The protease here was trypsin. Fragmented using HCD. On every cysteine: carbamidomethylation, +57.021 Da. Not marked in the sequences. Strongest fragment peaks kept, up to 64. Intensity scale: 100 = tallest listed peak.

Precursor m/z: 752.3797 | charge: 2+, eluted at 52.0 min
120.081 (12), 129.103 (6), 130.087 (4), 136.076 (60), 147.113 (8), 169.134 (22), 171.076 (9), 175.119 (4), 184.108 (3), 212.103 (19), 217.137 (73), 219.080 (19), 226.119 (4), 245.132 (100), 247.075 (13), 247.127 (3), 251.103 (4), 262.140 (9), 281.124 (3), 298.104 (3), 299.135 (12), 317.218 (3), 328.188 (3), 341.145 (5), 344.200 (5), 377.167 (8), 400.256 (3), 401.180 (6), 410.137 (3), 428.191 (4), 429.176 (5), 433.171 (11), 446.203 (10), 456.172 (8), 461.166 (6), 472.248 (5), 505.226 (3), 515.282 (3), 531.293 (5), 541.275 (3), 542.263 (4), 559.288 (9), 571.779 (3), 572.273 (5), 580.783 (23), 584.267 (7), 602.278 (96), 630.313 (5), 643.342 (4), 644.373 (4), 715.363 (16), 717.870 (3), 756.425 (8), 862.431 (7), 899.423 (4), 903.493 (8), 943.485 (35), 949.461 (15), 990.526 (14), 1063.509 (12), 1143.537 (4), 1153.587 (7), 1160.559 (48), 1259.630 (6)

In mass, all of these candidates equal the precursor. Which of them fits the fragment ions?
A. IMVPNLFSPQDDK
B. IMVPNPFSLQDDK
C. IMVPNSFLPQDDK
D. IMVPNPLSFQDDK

IMVPNSFLPQDDK, labeled C. In terms of matched b and y ions, the counts are 13 for A, 12 for B, 15 for C and 12 for D.

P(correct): 99%
Fragment ions:
245.132 b2
602.278 y5
217.137 a2
1160.559 y10
580.783 y10^2+
212.103 int(PN)
715.363 y6
949.461 y8
120.081 imm(F)
1063.509 y9
299.135 int(PNS)
446.203 int(PNSF)
262.140 y2
559.288 int(PNSFL)
147.113 y1
456.172 int(PQDD)
377.167 y3
584.267 y5-H2O
862.431 y7
129.103 y1-H2O
1259.630 y11
341.145 int(PQD)
630.313 y11^2+
344.200 b3
572.273 y10-NH3^2+
226.119 int(PQ)
130.087 y1-NH3
1143.537 y10-NH3
184.108 int(PN-CO)
281.124 int(PNS-H2O)
571.779 y10-H2O^2+
505.226 y4